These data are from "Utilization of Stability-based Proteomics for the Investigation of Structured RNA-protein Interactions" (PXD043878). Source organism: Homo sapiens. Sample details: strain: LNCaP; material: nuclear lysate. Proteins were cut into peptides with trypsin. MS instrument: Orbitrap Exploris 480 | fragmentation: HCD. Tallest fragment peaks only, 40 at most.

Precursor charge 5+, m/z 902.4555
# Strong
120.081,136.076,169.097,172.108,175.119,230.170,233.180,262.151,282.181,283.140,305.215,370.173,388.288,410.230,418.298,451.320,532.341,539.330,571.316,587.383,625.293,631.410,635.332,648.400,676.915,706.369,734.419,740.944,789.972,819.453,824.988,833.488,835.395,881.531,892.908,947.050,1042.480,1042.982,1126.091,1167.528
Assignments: y(1) +R = 175.12; y(2) +S = 262.15; y(5) +FSE = 625.29; y(12)^2 = 835.40; y(13)^2 +D = 892.91; y(16)^2 +GLE = 1042.48; y(18)^2 +SY = 1167.53; b(1) +(tmtpro)-L = 418.30; b(2) +N = 532.34; b(3) +V = 631.41; b(4) +C = 734.42; b(5) +V = 833.49; b(7)^2 +SK(tmtpro) = 676.92; b(8)^2 +Q = 740.94; b(10)^2 +PA = 824.99; b(11)^2 +I = 881.53; b(12)^2 +M = 947.05; int(PA) = 169.10; int(PAI) = 282.18; int(PGQ) = 283.14; int(PGQS) = 370.17; int(SK(tmtpro)Q) = 648.40; immonium F = 120.08; immonium Y = 136.08; cleaved tag = 305.22; y(16)^2+i = 1042.98
Proposed sequence: (tmtpro)-LNVCVSK(tmtpro)QPAIMPGQSYGLEDGSCSYK(tmtpro)DFSESR
Reliability: 99%
Molecular formula: C177[13C]21H314N44[15N]6O62S3
Error: -5.1 ppm
Cleavages seen: 17 of 32
From protein: Heterogeneous nuclear ribonucleoprotein L (HNRNPL, P14866)
Protein positions: 449-481
Residues whose order the peaks leave open: S6-K7, P9-A10, P13-Q15, S16-Y17, G18-E20, G22-D28, F29-E31